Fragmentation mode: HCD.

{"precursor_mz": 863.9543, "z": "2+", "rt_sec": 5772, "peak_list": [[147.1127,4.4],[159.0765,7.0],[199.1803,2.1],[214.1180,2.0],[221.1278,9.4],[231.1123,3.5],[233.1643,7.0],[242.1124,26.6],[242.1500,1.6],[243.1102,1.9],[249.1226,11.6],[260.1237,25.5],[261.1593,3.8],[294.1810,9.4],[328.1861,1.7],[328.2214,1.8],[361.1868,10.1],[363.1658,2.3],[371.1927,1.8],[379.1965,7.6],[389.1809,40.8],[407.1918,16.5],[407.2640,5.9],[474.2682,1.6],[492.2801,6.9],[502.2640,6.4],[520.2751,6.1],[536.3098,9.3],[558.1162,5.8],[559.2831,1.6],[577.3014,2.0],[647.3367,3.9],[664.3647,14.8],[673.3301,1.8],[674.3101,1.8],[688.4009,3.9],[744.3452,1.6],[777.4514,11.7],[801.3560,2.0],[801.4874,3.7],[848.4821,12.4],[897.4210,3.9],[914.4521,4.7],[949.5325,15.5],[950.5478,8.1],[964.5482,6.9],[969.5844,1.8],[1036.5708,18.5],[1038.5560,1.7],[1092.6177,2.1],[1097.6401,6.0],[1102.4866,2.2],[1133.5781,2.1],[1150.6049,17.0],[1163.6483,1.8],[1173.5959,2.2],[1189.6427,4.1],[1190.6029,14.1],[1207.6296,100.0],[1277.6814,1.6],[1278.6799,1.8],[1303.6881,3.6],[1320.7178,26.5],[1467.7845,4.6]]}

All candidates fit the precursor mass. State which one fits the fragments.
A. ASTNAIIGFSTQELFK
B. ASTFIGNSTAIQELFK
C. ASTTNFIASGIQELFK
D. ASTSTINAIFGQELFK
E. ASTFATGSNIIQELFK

B fits best. Matches (b and y ions) = 8 for A, 18 for B, 9 for C, 8 for D and 11 for E.

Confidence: 0.99
Assigned peaks:
y1	147.11
b2	159.08
int TF-CO	221.13
int TF-H2O	231.11
int FI-CO	233.16
b3-H2O	242.11
int IQ	242.15
int TF	249.12
b3	260.12
int FI	261.16
y2	294.18
int IQE	371.19
a4	379.20
b4-H2O	389.18
b4	407.19
y3	407.26
a5	492.28
b5-H2O	502.26
b5	520.28
y4	536.31
b6-H2O	559.28
b6	577.30
y5-NH3	647.34
y5	664.36
b7-H2O	673.33
b7-NH3	674.31
y6	777.45
y7	848.48
y8	949.53
y9	1036.57
y10-NH3	1133.58
y10	1150.60
b12-H2O	1173.60
y11-NH3	1190.60
y11	1207.63
y12-NH3	1303.69
y12	1320.72
y13	1467.78